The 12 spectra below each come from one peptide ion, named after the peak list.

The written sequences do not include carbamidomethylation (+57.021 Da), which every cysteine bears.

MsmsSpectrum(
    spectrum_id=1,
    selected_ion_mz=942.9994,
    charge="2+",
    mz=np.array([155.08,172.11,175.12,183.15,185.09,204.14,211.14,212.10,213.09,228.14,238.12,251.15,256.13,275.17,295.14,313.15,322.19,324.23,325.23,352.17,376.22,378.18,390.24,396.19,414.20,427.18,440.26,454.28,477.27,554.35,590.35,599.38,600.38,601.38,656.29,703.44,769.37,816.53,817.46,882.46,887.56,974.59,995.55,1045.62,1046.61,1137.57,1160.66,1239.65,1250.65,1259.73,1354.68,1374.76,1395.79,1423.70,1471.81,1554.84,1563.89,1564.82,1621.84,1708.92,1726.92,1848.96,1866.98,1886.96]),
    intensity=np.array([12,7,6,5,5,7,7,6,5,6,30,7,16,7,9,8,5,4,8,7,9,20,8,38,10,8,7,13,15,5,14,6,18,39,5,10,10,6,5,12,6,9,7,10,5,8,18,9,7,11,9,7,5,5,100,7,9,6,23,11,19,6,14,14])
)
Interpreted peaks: 204.14 [y2 +GK], 275.17 [y3 +A], 376.22 [y4 +T], 477.27 [y5 +T], 590.35 [y6 +L], 703.44 [y7 +L], 887.56 [y9 +AL], 974.59 [y10 +S], 1045.62 [y11 +A], 1160.66 [y12 +D], 1259.73 [y13 +V], 1374.76 [y14 +D], 1471.81 [y15 +P], 1726.92 [y18 +PGT], 256.13 [b3 +TGP], 313.15 [b4 +G], 414.20 [b5 +T], 1554.84 [y16-18], 1708.92 [y18-18], 238.12 [b3-18], 295.14 [b4-18], 396.19 [b5-18], 228.14 [a3], 155.08 [internal GP], 185.09 [internal PD-28], 212.10 [internal GPG], 213.09 [internal PD], 427.18 [internal PDVD]
Match: TGPGTPDVDASALLLTTAGK
Match confidence: 99%
Explained intensity: 55%

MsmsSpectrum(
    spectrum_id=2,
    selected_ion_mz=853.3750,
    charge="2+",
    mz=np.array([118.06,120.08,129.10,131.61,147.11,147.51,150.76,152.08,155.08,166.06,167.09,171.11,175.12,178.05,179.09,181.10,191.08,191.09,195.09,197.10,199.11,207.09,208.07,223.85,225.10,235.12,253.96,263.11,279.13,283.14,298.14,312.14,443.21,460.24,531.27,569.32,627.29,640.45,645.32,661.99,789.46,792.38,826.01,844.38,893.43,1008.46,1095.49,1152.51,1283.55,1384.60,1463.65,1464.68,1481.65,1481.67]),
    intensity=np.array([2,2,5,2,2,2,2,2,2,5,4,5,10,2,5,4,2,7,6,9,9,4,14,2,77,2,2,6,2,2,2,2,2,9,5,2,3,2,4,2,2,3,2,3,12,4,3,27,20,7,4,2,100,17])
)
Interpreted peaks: 175.12 [y1 +R], 460.24 [y4 +PGM], 531.27 [y5 +A], 645.32 [y6 +N], 792.38 [y7 +F], 893.43 [y8 +T], 1008.46 [y9 +D], 1095.49 [y10 +S], 1152.51 [y11 +G], 1283.55 [y12 +M], 1384.60 [y13 +T], 1481.65 [y14 +P], 225.10 [b2 +SH], 443.21 [y4-17], 1463.65 [y14-18], 207.09 [b2-18], 197.10 [a2], 844.38 [precursor-18^2], 155.08 [internal PG], 171.11 [internal PT-28], 181.10 [internal PT-18], 199.11 [internal PT], 235.12 [internal HP], 283.14 [internal NAP], 120.08 [immonium F]
Match: SHPTMGSDTFNAPGMR
Match confidence: 99%
Explained intensity: 75%

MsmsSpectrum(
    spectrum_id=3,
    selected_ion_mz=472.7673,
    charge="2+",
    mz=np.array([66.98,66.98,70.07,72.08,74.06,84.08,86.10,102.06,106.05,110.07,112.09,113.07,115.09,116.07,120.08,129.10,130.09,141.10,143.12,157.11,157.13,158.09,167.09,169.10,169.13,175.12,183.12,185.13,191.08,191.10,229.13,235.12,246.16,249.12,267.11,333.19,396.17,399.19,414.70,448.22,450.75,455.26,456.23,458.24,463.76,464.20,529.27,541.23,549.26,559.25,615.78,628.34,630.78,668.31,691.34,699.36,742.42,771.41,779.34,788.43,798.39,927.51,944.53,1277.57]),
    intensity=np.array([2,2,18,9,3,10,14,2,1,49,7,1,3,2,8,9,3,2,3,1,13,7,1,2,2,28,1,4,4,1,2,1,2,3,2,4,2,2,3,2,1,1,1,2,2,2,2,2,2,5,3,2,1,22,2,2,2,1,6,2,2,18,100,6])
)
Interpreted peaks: 175.12 [y1 +R], 246.16 [y2 +A], 788.43 [y8], 458.24 [b4], 529.27 [b5 +A], 628.34 [b6 +V], 157.11 [y1-18], 158.09 [y1-17], 229.13 [y2-17], 771.41 [y8-17], 463.76 [precursor-18^2], 944.53 [precursor], 72.08 [immonium V], 74.06 [immonium T], 102.06 [immonium E], 112.09 [immonium R-17]
Match: RATEAVAAR
Match confidence: 90%
Explained intensity: 40%

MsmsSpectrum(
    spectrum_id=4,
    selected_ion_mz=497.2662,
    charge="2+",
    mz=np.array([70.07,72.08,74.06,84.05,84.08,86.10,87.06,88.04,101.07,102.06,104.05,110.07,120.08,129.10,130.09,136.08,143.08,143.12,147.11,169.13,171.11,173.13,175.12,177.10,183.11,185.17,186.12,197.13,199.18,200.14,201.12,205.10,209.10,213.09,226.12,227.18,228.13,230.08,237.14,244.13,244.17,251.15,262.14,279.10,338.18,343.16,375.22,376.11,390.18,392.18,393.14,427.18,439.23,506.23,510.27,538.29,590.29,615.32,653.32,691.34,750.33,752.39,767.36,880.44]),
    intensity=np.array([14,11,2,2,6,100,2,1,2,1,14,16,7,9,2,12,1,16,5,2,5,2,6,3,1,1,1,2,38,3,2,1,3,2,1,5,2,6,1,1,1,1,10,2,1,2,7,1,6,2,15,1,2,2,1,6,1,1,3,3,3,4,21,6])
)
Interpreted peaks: 147.11 [y1 +K], 262.14 [y2 +D], 375.22 [y3 +L], 538.29 [y4 +Y], 653.32 [y5 +D], 767.36 [y6 +N], 880.44 [y7 +I], 227.18 [b2 +LI], 129.10 [y1-18], 130.09 [y1-17], 244.13 [y2-18], 750.33 [y6-17], 199.18 [a2], 200.14 [internal IN-28], 228.13 [internal IN], 230.08 [internal ND], 279.10 [internal DY], 343.16 [internal IND], 392.18 [internal DYL], 393.14 [internal NDY], 506.23 [internal INDY], 84.08 [immonium K-17], 86.10 [immonium L/I], 87.06 [immonium N], 88.04 [immonium D], 136.08 [immonium Y]
Match: LINDYLDK
Match confidence: 99%
Explained intensity: 65%

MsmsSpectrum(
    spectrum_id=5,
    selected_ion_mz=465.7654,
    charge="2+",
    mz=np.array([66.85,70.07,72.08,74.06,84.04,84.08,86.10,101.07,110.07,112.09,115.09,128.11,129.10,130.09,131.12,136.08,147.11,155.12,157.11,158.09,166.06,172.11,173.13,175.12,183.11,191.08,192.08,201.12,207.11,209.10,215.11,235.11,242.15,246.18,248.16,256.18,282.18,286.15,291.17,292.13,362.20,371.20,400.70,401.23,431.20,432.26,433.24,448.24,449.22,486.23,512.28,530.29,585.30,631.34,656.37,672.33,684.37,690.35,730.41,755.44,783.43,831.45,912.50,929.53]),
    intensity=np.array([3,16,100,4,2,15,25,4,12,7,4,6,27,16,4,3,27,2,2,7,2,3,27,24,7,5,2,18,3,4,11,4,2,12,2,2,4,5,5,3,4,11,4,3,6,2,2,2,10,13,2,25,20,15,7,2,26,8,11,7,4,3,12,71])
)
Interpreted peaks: 147.11 [y1 +K], 291.17 [y3 +GS], 362.20 [y4 +A], 433.24 [y5 +A], 530.29 [y6 +P], 631.34 [y7 +T], 730.41 [y8 +V], 831.45 [y9 +T], 201.12 [b2 +VT], 129.10 [y1-18], 130.09 [y1-17], 512.28 [y6-18], 183.11 [b2-18], 282.18 [b3-18], 173.13 [a2], 70.07 [immonium P], 72.08 [immonium V], 74.06 [immonium T], 84.08 [immonium K-17]
Match: VTVTPAAGSK
Match confidence: 99%
Explained intensity: 47%

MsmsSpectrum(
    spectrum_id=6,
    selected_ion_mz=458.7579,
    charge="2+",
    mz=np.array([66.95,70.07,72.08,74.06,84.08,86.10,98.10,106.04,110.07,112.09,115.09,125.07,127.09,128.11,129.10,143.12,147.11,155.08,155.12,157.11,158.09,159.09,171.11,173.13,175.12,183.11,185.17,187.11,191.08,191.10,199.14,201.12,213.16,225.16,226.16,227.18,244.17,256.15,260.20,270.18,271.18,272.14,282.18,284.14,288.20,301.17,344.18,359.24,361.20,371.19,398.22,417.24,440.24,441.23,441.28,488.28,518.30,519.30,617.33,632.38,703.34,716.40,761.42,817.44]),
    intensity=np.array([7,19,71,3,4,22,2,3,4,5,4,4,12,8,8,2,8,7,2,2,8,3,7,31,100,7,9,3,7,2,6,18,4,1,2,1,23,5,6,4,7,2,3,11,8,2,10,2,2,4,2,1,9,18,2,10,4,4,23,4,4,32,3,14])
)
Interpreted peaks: 175.12 [y1 +R], 288.20 [y2 +I], 359.24 [y3 +A], 488.28 [y4 +E], 617.33 [y5 +E], 716.40 [y6 +V], 817.44 [y7 +T], 201.12 [b2 +VT], 157.11 [y1-18], 158.09 [y1-17], 271.18 [y2-17], 183.11 [b2-18], 282.18 [b3-18], 173.13 [a2], 72.08 [immonium V], 74.06 [immonium T], 86.10 [immonium L/I], 112.09 [immonium R-17]
Match: VTVEEAIR
Match confidence: 99%
Explained intensity: 58%

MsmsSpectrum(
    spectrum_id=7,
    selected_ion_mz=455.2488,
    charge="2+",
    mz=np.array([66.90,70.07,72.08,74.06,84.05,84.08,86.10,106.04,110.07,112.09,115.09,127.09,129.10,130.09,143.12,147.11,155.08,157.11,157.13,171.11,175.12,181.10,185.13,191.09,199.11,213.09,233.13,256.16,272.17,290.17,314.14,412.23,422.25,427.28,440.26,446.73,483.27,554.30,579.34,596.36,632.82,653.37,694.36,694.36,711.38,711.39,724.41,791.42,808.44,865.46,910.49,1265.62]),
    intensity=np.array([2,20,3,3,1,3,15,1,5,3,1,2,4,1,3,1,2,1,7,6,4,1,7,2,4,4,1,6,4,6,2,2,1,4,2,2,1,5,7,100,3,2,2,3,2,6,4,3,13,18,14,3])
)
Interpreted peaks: 175.12 [y1 +R], 272.17 [y2 +P], 596.36 [y5 +PAR], 711.39 [y6 +D], 808.44 [y7 +P], 199.11 [b2 +TP], 314.14 [b3 +D], 157.11 [y1-18], 579.34 [y5-17], 290.17 [y5-17^2], 694.36 [y6-17], 791.42 [y7-17], 181.10 [b2-18], 74.06 [a1], 171.11 [a2], 446.73 [precursor-17^2], 213.09 [internal PD], 70.07 [immonium P], 112.09 [immonium R-17]
Match: TPDPARPR
Match confidence: 99%
Explained intensity: 60%

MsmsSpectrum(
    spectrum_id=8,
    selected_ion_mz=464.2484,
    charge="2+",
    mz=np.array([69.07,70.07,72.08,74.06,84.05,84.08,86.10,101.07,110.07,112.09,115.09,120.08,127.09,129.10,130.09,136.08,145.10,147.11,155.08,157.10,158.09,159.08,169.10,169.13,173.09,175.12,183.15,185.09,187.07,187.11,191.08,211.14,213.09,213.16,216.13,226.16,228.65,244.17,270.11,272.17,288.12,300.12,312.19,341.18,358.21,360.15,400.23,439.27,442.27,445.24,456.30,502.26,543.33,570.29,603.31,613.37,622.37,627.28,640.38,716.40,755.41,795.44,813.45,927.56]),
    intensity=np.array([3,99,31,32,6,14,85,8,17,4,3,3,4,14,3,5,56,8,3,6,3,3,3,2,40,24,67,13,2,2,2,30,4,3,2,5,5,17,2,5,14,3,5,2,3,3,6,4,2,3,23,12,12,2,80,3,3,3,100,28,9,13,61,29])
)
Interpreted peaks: 175.12 [y1 +R], 456.30 [y4 +PAL], 228.65 [y4^2], 543.33 [y5 +S], 640.38 [y6 +P], 755.41 [y7 +D], 173.09 [b2 +TA], 288.12 [b3 +D], 158.09 [y1-17], 439.27 [y4-17], 622.37 [y6-18], 155.08 [b2-18], 270.11 [b3-18], 74.06 [a1], 145.10 [a2], 157.10 [internal PS-28], 159.08 [internal AD-28], 169.10 [internal PA], 185.09 [internal PS], 187.07 [internal AD], 213.09 [internal DP], 300.12 [internal DPS], 70.07 [immonium P], 86.10 [immonium L/I], 112.09 [immonium R-17]
Match: TADPSPALR
Match confidence: 99%
Explained intensity: 52%

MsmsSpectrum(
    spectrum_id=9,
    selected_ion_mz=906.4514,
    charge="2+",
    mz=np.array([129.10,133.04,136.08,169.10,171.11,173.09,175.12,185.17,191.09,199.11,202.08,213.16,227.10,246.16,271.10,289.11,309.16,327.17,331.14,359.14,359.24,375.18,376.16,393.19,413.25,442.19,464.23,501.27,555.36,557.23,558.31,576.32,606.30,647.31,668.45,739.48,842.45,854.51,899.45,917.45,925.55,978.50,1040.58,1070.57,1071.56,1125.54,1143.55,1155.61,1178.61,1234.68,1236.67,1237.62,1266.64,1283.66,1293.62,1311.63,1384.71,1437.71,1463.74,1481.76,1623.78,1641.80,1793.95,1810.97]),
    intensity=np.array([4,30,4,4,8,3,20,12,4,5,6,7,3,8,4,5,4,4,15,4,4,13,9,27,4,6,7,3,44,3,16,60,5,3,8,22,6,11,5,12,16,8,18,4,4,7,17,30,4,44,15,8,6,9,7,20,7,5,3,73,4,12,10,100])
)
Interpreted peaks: 175.12 [y1 +R], 246.16 [y2 +A], 359.24 [y3 +I], 555.36 [y5 +PV], 668.45 [y6 +L], 739.48 [y7 +A], 854.51 [y8 +D], 925.55 [y9 +A], 1040.58 [y10 +D], 1155.61 [y11 +D], 1283.66 [y12 +Q], 1384.71 [y13 +T], 1481.76 [y14 +P], 1641.80 [y15 +C], 171.11 [b2 +VA], 331.14 [b3 +C], 1266.64 [y12-17], 1463.74 [y14-18], 1623.78 [y15-18], 309.16 [internal PTQ-18], 327.17 [internal PTQ], 359.14 [internal CPT], 442.19 [internal PTQD], 557.23 [internal PTQDD], 133.04 [immonium C(cam)]
Match: VACPTQDDADALPVIAR
Match confidence: 99%
Explained intensity: 43%

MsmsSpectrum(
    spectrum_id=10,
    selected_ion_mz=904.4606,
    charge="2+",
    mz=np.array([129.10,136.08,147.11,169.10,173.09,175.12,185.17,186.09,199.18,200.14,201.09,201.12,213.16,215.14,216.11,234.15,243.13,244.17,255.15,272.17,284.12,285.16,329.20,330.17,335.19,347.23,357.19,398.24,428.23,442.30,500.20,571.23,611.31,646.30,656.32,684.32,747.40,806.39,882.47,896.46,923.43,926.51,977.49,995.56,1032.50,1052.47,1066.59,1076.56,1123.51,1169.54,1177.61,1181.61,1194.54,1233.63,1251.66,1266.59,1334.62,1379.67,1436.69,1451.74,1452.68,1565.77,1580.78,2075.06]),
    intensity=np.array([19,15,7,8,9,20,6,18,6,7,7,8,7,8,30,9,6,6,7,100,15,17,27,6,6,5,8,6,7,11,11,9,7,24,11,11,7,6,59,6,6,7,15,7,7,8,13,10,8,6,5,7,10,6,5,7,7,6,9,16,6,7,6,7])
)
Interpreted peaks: 175.12 [y1 +R], 272.17 [y2 +P], 882.47 [y8], 995.56 [y9 +L], 1066.59 [y10 +A], 1181.61 [y11 +D], 1565.77 [y15], 243.13 [b2 +LE], 255.15 [y2-17], 1379.67 [y13-18], 215.14 [a2], 284.12 [internal PAD], 500.20 [internal PADTD]
Match: LEPADTDALPGLLDDPR
Match confidence: 90%
Explained intensity: 35%

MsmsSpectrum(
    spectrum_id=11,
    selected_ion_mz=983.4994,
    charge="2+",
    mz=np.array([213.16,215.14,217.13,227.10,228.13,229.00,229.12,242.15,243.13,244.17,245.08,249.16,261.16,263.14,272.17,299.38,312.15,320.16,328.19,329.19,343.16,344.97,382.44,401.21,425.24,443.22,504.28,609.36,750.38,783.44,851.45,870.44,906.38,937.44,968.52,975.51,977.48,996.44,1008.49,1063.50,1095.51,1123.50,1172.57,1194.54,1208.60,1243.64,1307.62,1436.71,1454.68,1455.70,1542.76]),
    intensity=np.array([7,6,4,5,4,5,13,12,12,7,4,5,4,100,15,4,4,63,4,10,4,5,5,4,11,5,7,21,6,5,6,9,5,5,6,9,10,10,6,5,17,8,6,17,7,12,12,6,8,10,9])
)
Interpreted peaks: 750.38 [y8], 1008.49 [y10 +EE], 1123.50 [y11 +D], 1194.54 [y12 +A], 1307.62 [y13 +L], 1454.68 [y14 +F], 229.12 [b2 +DI], 328.19 [b3 +V]
Match: DIVLAFLADEEAGGVYGAR
Match confidence: 90%
Explained intensity: 14%

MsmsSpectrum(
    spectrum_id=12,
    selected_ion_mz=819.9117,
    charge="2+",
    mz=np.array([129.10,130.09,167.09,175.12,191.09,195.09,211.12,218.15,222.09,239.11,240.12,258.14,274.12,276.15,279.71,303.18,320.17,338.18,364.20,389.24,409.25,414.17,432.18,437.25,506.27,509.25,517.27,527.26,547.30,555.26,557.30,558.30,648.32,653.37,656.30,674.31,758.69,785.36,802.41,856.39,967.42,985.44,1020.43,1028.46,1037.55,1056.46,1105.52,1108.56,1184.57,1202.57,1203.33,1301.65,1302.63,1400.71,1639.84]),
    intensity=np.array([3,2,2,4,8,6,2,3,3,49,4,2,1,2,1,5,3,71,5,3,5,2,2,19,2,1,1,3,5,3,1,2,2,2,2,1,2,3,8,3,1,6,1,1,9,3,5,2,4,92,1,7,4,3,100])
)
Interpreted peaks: 218.15 [y2 +AK], 648.32 [y6], 1105.52 [y10], 1202.57 [y11 +P], 1301.65 [y12 +V], 1400.71 [y13 +V], 239.11 [b2 +TH], 338.18 [b3 +V], 437.25 [b4 +V], 129.10 [y1-18], 130.09 [y1-17], 1184.57 [y11-18], 320.17 [b3-18], 211.12 [a2], 555.26 [internal PPCTV]
Match: THVVPPCTVTEAEAK
Match confidence: 90%
Explained intensity: 55%

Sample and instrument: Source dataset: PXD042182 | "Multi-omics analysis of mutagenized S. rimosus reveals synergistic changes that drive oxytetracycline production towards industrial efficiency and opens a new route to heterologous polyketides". The sample comes from Streptomyces rimosus subsp. rimosus. Digestion protease: trypsin. Instrument for these spectra: Q Exactive HF. Fragment peaks have been charge-reduced to 1+ wherever their charge could be determined.